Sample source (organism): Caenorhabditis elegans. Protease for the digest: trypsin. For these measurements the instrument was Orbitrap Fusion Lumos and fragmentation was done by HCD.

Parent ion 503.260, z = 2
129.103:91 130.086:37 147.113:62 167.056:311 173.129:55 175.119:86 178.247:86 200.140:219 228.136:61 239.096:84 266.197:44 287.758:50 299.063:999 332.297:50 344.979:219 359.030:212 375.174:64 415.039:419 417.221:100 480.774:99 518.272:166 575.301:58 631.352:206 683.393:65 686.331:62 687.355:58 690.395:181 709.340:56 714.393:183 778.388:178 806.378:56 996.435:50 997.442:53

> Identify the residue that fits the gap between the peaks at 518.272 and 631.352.
The gap is 113.080, which matches leucine or isoleucine (L/I), residue mass 113.084.

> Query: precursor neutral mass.
1004.505 Da, obtained as 2 × (m/z − 1.00728).

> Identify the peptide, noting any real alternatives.
- NIM[Oxidation]ITGANR, high

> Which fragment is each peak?
175.12 [y1+], 200.14 [a2+], 228.14 [b2+], 375.17 [b3+], 417.22 [y4+], 518.27 [y5+], 631.35 [y6+], 714.39 [y7-CH4SO+], 778.39 [y7+]

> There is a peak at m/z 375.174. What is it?
The peak at m/z 375.174 is b3+: the first 3 residues (NIM), charge 1+.

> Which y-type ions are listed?
y1, y4, y5, y6 and y7.

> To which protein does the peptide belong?
DeHydrogenases, Short chain (C30G12.2, Q09486), residues 30 to 38.